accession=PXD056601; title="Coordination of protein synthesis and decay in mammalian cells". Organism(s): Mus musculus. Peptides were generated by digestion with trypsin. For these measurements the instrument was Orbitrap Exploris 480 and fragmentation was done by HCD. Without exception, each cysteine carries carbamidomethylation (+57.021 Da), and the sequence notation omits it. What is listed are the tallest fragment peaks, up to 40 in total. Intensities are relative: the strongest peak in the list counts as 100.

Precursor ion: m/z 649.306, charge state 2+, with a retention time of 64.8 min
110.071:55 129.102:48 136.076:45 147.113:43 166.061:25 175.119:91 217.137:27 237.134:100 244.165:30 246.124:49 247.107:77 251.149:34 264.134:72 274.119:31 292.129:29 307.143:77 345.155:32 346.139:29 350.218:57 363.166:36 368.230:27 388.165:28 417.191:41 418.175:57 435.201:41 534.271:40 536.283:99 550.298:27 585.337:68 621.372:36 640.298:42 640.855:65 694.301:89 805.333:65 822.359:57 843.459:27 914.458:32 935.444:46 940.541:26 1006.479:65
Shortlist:
  QYALQCVQCK: firm, 99%
Mods: only the fixed ones
Formula: C54H88N16O17S2
Monoisotopic mass: 1296.5955 Da
Matched intensity: 52%
Bonds covered: 8 of 9
Taxon: Mus musculus
Annotation: y_5+ = 694.301, y_2+ = 307.143, a_2+ = 264.134, y_8+ = 1006.479, y_6-NH3+ = 805.333, y_6+ = 822.359, y_3-NH3+ = 418.175, y_1-H2O+ = 129.102, y_7+ = 935.444, immonium Y = 136.076, y_1+ = 147.113, prec-H2O++ = 640.298, y_3+ = 435.201, y_3-H2O+ = 417.191, y_4+ = 534.271, b_3+ = 363.166, b_3-H2O+ = 345.155, b_2-H2O+ = 274.119, b_2+ = 292.129, b_3-NH3+ = 346.139, internal-QCV = 388.165